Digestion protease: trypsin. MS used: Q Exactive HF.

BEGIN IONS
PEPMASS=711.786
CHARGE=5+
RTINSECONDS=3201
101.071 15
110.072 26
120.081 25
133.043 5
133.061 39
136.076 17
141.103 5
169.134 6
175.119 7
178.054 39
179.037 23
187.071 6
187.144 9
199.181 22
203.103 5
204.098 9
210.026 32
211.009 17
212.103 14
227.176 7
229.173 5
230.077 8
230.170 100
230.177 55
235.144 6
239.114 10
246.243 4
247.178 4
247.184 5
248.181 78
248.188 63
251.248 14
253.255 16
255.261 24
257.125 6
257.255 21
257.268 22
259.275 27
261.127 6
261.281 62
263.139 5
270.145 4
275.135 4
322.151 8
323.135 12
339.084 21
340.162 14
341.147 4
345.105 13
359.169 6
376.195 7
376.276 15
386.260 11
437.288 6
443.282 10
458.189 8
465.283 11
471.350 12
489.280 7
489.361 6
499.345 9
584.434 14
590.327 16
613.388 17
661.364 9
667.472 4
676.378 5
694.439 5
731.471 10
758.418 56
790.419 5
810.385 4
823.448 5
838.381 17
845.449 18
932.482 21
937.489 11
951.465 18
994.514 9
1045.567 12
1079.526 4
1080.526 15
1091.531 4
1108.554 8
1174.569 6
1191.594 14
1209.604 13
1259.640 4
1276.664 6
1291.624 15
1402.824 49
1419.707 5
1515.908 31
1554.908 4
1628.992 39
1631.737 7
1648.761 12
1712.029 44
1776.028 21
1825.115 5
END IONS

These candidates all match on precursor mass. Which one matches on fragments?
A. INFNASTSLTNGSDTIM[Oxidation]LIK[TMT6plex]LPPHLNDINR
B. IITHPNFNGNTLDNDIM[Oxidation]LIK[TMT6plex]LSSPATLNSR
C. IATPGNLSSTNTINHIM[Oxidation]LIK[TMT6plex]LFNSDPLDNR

Selected: B, IITHPNFNGNTLDNDIM[Oxidation]LIK[TMT6plex]LSSPATLNSR. Matched b and y ions by option: 1 for A, 21 for B and 1 for C.

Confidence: 99%
Identified fragments: immonium H = 110.072, immonium F = 120.081, y1 = 175.119, a2 = 199.181, b2 = 227.176, cleaved tag = 230.170, int. PAT = 270.145, int. DND = 345.105, y3-NH3 = 359.169, y3 = 376.195, a4 = 437.288, int. LDND = 458.189, b4 = 465.283, y4 = 489.280, int. LIK[TMT6plex] = 584.434, y5 = 590.327, y6 = 661.364, b6 = 676.378, int. M[Oxidation]LIK[TMT6plex] = 731.471, y7 = 758.418, b7 = 823.448, y8 = 845.449, y9 = 932.482, b8 = 937.489, b9 = 994.514, y10 = 1045.567, b10-NH3 = 1091.531, b10 = 1108.554, b11-H2O = 1191.594, b11 = 1209.604, y11 = 1402.824, b13-H2O = 1419.707, y12 = 1515.908, y13 = 1628.992, b15-H2O = 1648.761, y14-CH4SO = 1712.029, y14 = 1776.028, y15-CH4SO = 1825.115